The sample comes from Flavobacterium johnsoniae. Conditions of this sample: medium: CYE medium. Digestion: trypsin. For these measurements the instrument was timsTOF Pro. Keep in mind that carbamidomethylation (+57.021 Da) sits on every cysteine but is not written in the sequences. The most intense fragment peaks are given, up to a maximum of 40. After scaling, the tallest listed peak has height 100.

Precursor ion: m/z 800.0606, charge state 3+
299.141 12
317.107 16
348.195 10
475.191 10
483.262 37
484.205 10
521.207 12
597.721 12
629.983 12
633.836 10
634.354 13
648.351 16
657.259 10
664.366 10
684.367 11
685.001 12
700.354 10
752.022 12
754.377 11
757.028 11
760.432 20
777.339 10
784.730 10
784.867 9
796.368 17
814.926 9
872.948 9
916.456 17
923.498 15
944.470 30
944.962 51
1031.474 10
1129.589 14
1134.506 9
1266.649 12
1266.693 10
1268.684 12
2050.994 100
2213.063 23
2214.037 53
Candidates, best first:
1. LAYYGSDNFTPVFYLN(+0.98)GATKR | 40%
What each peak is:
- 317.11: int. SDN
- 348.20: b3
- 633.84: y11^2
- 684.37: y12^2
- 760.43: y7
- 814.93: y14^2
- 923.50: y8
- 944.47: y17^2
- 1266.69: y11
- 2050.99: y18
- 2214.04: y19